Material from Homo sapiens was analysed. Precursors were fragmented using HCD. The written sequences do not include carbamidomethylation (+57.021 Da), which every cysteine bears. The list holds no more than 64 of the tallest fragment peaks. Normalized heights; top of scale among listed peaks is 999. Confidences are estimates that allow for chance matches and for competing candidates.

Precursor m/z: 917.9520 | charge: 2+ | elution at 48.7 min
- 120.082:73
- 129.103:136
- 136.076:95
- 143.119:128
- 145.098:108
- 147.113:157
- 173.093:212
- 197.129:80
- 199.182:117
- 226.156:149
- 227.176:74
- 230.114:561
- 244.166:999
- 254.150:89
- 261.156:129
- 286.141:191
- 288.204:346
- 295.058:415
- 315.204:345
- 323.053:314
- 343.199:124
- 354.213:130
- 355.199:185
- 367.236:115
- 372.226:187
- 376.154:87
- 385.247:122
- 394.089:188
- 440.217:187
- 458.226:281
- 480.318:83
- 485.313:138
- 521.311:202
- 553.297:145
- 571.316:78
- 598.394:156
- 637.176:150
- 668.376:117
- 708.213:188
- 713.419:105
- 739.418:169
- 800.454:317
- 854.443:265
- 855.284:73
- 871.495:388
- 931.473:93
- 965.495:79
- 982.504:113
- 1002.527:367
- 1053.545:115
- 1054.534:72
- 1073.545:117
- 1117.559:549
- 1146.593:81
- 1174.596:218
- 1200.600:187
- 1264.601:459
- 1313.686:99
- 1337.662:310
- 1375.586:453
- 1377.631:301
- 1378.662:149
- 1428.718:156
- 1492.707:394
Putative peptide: TAGIDLM[Oxidation]DMASDILQPK (near certain, 99%)
Modified residues: oxidation on M7 | Theoretical neutral mass: 1833.8852 Da | Explained intensity: 59% | Protein match: Delta(3,5)-Delta(2,4)-dienoyl-CoA isomerase, mitochondrial (ECH1, Q13011) | Organism: Homo sapiens
Peak assignments: 129.10 -> y1-H2O | 145.10 -> a2 | 147.11 -> y1 | 173.09 -> b2 | 199.18 -> internal IL-CO | 226.16 -> y2-H2O | 227.18 -> internal IL | 230.11 -> b3 | 244.17 -> y2 | 286.14 -> internal GID | 315.20 -> a4 | 343.20 -> b4 | 354.21 -> y3-H2O | 355.20 -> y3-NH3 | 372.23 -> y3 | 376.15 -> internal DLM[Oxidation] | 440.22 -> b5-H2O | 458.23 -> b5 | 485.31 -> y4 | 553.30 -> b6-H2O | 571.32 -> b6 | 598.39 -> y5 | 713.42 -> y6 | 800.45 -> y7 | 871.50 -> y8 | 1002.53 -> y9 | 1117.56 -> y10 | 1200.60 -> y11-CH4SO | 1264.60 -> y11 | 1313.69 -> y12-CH4SO | 1428.72 -> y13-CH4SO | 1492.71 -> y13